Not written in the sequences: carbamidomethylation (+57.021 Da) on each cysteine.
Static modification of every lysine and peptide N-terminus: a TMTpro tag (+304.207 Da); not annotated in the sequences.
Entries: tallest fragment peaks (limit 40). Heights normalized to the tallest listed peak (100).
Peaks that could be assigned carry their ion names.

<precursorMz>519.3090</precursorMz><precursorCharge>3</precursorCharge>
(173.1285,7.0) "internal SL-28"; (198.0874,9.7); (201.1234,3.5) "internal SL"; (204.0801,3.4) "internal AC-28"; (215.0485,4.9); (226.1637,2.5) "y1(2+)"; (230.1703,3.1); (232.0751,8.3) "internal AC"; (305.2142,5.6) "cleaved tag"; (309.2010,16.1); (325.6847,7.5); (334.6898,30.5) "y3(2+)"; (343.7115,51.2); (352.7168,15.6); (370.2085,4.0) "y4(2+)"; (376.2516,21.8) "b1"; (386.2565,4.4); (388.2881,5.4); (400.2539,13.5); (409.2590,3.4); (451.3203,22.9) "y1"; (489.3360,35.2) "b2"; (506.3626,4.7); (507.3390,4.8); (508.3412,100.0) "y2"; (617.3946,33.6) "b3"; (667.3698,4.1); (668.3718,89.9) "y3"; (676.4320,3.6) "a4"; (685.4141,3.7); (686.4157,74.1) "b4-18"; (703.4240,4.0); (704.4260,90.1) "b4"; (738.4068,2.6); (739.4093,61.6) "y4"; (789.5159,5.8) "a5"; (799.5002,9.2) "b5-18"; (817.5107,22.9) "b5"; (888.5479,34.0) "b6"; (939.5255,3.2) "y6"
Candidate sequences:
#1 ALQSLACGK (prob. 99%)
Chemical formula: C55[13C]14H120N14[15N]4O19S
Calculated monoisotopic mass: 1554.9049 Da
Intensity explained: 81%
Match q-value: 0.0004
Neutral mass: 1554.905 Da
Order taken from the database: none

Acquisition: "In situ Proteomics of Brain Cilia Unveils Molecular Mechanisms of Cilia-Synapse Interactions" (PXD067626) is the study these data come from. The sample is from Mus musculus. Conditions of this sample: extract: streptavidin-enriched biotinylated proteins; fraction: fraction 10. Proteins were proteolysed with trypsin. Method used for fragmentation: HCD.